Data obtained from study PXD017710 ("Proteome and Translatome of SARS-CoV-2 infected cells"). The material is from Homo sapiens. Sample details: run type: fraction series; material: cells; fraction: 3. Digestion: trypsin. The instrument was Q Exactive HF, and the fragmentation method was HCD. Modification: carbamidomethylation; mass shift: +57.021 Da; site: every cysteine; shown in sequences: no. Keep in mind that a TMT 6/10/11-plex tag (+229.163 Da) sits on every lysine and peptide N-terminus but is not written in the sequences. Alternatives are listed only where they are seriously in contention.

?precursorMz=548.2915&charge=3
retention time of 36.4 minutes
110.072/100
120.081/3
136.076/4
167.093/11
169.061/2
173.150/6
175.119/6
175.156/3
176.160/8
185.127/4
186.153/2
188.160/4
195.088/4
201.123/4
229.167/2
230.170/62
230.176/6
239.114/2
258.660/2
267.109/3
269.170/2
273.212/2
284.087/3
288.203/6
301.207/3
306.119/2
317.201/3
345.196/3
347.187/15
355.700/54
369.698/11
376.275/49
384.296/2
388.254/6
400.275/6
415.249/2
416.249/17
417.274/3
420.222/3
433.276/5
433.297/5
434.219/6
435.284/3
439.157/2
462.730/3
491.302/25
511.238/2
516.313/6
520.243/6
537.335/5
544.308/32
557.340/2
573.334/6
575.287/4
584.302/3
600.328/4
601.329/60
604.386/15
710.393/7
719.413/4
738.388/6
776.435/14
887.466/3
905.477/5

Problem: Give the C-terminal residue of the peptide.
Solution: The residue is lysine (K).

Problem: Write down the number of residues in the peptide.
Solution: The peptide has 10 residues.

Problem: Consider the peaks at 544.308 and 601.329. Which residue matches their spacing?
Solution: The separation is 57.021, consistent with glycine (G) at residue mass 57.021.

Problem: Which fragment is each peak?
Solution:
110.072: immonium H
167.093: int GH-CO
195.088: int GH
230.170: tag ion
239.114: int HE-CO
267.109: int HE
369.698: b4 2+
376.275: y1
388.254: a1
416.249: b1
434.219: b5 2+
439.157: int HEGD
462.730: b6 2+
491.302: y2
511.238: b7-H2O 2+
516.313: a2
520.243: b7 2+
544.308: b2
573.334: a3
584.302: b3-NH3
601.329: b3
604.386: y3
710.393: a4
719.413: y4
738.388: b4
776.435: y5
887.466: y6-H2O
905.477: y6

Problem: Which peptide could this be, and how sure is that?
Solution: WQGHEGDIDK
Certainty: 99%
Also possible: none in contention